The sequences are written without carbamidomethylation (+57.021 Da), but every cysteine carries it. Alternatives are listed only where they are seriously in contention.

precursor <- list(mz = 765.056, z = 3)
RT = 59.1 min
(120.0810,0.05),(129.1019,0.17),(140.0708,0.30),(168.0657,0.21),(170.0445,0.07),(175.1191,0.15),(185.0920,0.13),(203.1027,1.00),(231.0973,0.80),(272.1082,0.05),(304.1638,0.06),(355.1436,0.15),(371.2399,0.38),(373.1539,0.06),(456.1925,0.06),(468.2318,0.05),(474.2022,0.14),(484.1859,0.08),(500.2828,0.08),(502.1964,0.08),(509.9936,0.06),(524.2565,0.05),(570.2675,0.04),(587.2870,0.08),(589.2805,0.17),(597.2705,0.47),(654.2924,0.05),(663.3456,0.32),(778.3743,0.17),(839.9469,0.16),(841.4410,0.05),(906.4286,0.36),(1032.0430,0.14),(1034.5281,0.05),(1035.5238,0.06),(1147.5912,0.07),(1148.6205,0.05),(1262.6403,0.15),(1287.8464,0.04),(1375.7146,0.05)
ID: (ac)-ECGLLGFVLDLKQDYEPVR - high
PTMs: acetylation on the N-terminus | Chemical formula: C103H161N25O32S | Theoretical neutral mass: 2292.1460 Da
Annotated peaks:
(120.0810,0.05) immonium F,(129.1019,0.17) n/a,(140.0708,0.30) n/a,(168.0657,0.21) n/a,(170.0445,0.07) n/a,(175.1191,0.15) y1,(185.0920,0.13) n/a,(203.1027,1.00) n/a,(231.0973,0.80) n/a,(272.1082,0.05) n/a,(304.1638,0.06) int GFV,(355.1436,0.15) n/a,(371.2399,0.38) y3,(373.1539,0.06) n/a,(456.1925,0.06) n/a,(468.2318,0.05) n/a,(474.2022,0.14) a4,(484.1859,0.08) b4-H2O,(500.2828,0.08) y4,(502.1964,0.08) b4,(509.9936,0.06) n/a,(524.2565,0.05) n/a,(570.2675,0.04) n/a,(587.2870,0.08) n/a,(589.2805,0.17) n/a,(597.2705,0.47) b5-H2O,(654.2924,0.05) b6-H2O,(663.3456,0.32) y5,(778.3743,0.17) y6,(839.9469,0.16) y14 2+,(841.4410,0.05) n/a,(906.4286,0.36) y7,(1032.0430,0.14) n/a,(1034.5281,0.05) y8,(1035.5238,0.06) y8 isotope,(1147.5912,0.07) n/a,(1148.6205,0.05) n/a,(1262.6403,0.15) y10,(1287.8464,0.04) n/a,(1375.7146,0.05) y11

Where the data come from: The material is from Homo sapiens. Fragmentation method: HCD.